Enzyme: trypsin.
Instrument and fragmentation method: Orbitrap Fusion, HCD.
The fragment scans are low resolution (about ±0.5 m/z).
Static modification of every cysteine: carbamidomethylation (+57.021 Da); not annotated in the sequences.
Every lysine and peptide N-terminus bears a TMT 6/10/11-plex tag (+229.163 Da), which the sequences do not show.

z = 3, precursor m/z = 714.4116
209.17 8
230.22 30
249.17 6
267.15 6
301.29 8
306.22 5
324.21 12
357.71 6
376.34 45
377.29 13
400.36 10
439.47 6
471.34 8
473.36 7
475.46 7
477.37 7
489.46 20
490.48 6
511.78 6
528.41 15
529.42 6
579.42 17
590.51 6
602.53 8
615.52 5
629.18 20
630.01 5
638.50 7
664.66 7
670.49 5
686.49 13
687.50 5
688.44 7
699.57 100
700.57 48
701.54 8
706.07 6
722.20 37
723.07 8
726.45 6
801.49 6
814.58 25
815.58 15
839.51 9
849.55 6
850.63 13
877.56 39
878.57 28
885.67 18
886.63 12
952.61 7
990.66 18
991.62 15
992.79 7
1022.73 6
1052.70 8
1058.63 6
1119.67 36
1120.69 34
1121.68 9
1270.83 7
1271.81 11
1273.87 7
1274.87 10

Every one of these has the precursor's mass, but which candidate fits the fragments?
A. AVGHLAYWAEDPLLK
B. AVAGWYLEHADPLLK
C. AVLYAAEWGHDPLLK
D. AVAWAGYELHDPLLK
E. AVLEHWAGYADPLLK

AVAGWYLEHADPLLK, option B. b and y ions with a match: 10 for A, 18 for B, 9 for C, 10 for D and 11 for E.

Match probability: 0.99
Fragment matches:
| m/z | ion |
|---|---|
| 301.29 | b1 |
| 376.34 | y1 |
| 377.29 | y1 iso1 |
| 400.36 | b2 |
| 471.34 | b3 |
| 489.46 | y2 |
| 490.48 | y2 iso1 |
| 528.41 | b4 |
| 529.42 | b4 iso1 |
| 602.53 | y3 |
| 629.18 | b9++ |
| 664.66 | b10++ |
| 686.49 | a5 |
| 699.57 | y4 |
| 700.57 | y4 iso1 |
| 722.20 | b11++ |
| 814.58 | y5 |
| 815.58 | y5 iso1 |
| 849.55 | a6 |
| 877.56 | b6 |
| 878.57 | b6 iso1 |
| 885.67 | y6 |
| 886.63 | y6 iso1 |
| 990.66 | b7 |
| 1022.73 | y7 |
| 1119.67 | b8 |